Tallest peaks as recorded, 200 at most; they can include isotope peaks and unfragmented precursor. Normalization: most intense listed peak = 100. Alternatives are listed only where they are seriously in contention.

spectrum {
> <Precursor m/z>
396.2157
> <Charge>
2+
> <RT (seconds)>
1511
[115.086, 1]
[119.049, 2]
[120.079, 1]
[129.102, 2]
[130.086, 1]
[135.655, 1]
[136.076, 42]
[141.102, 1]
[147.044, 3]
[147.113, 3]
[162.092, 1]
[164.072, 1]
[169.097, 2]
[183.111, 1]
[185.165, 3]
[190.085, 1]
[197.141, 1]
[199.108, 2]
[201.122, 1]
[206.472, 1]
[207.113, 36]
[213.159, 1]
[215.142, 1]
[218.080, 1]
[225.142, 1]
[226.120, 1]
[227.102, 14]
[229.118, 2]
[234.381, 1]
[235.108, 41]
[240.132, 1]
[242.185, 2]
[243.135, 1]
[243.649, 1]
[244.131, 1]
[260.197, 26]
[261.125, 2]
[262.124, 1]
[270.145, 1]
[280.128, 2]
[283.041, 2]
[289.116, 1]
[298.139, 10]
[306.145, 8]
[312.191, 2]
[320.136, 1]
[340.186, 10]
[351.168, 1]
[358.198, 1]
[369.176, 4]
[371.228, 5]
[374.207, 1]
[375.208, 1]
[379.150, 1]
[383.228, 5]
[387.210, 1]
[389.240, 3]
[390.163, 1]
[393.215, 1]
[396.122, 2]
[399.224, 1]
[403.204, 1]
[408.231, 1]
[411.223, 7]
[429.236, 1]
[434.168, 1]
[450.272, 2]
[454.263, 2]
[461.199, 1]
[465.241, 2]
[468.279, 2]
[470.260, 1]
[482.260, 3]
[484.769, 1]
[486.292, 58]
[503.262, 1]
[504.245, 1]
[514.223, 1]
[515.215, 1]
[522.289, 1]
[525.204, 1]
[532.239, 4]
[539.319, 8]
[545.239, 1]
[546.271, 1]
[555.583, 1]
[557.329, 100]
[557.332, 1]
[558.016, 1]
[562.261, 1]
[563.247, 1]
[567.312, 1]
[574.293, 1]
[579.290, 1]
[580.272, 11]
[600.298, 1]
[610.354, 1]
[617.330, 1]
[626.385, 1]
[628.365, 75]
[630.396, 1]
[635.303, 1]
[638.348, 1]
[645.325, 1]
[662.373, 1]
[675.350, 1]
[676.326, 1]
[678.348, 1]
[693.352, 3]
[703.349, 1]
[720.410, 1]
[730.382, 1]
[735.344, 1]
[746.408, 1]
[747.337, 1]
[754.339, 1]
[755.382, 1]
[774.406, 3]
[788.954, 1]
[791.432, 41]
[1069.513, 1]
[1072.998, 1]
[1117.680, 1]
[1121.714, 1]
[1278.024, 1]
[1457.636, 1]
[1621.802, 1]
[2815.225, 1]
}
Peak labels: y1-H2O 129.102 | y1-NH3 130.086 | imm Y 136.076 | int(AP-CO) 141.102 | y1 147.113 | int(AP) 169.097 | int(PE-CO) 199.108 | a2 207.113 | int(PE) 227.102 | b2 235.108 | int(AAP) 240.132 | y2-H2O 242.185 | int(EI) 243.135 | y4^2 243.649 | y2 260.197 | int(APE-H2O) 280.128 | int(APE) 298.139 | b3 306.145 | int(PEI) 340.186 | int(AAPE) 369.176 | y3-H2O 371.228 | precursor-H2O^2 387.210 | y3 389.240 | int(APEI) 411.223 | y4-H2O 468.279 | y4 486.292 | a5 504.245 | b5 532.239 | y5-H2O 539.319 | y5 557.329 | y6-H2O 610.354 | a6 617.330 | y6 628.365 | b6 645.325 | precursor 791.432
Peptide matches:
  YAAPEIK - secure
PTMs: none
Molecular formula: C37H58N8O11
Monoisotopic mass: 790.4225 Da
Share of listed intensity explained: 87%
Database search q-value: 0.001
Residues whose order the peaks leave open: none

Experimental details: Digestion was done with trypsin. Instrument: TripleTOF 5600.